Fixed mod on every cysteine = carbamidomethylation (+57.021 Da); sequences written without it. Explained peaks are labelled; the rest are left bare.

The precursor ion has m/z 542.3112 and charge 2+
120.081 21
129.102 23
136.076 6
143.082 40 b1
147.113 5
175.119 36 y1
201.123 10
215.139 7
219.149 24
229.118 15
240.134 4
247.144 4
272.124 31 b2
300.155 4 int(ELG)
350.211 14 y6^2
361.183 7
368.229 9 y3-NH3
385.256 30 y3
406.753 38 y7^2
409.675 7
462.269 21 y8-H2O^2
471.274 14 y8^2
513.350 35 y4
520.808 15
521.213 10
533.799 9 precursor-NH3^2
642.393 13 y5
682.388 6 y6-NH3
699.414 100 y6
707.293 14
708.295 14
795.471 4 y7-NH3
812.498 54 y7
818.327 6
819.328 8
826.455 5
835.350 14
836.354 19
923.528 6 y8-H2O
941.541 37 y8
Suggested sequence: [Carbamyl]-VELGEKPLR
Chance of being right: 99%
Also possible: none close
Formula: C47H82N14O15
Calculated mass: 1082.6084 Da
Bonds covered: 7 of 8
Species: Homo sapiens

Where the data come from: Sample organism: Homo sapiens. Experimental condition: clinical group: histologically normal; time: adult; material: natural killer cells; extract: basic reversed-phase peptide fractionation; method: basic reversed-phase fractionation, LTQ Orbitrap Elite; fraction: 21. Protein digestion was performed with trypsin. Fragmentation technique: HCD.